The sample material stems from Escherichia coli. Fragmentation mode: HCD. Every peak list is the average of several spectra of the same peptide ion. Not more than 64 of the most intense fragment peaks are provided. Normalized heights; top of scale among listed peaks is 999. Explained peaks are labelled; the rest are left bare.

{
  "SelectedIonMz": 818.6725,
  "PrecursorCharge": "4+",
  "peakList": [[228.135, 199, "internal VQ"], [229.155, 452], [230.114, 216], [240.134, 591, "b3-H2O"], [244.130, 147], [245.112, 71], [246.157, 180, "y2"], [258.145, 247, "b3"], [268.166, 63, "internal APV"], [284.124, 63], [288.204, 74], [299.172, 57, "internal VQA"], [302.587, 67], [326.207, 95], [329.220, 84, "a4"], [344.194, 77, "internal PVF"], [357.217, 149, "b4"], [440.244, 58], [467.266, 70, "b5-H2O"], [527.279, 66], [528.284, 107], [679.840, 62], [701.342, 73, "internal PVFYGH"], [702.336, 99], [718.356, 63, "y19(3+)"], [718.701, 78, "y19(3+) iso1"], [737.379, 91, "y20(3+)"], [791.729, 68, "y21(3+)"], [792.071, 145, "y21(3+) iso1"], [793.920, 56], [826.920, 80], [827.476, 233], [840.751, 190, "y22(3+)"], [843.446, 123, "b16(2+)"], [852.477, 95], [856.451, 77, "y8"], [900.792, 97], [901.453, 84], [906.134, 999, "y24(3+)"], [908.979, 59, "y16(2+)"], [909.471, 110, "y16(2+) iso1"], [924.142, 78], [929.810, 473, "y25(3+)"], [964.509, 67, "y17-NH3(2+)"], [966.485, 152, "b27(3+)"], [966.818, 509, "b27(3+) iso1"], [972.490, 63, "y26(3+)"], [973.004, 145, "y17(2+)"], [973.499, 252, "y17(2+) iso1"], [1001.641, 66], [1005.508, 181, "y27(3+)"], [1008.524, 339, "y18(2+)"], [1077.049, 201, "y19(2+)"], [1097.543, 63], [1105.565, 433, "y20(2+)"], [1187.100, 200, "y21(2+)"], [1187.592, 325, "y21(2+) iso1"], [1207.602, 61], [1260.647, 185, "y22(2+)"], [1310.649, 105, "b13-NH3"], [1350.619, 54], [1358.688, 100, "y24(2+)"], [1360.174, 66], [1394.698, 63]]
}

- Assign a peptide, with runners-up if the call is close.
  #1 ASVVQAPVFYGHAQMVNFEALRPLAAEEAR | 0.99

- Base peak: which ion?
  Ion y24(3+) is the peak at m/z 906.134: the last 24 residues (PVFYGHAQMVNFEALRPLAAEEAR), charge 3+.

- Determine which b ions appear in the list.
  b3, b4, b16 and b27.

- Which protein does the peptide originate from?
  USG-1 protein (usg, P08390), residues 233 to 262.

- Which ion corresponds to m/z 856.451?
  The peak at m/z 856.451 is the ion y8, which here means the last 8 residues (PLAAEEAR), charge 1+.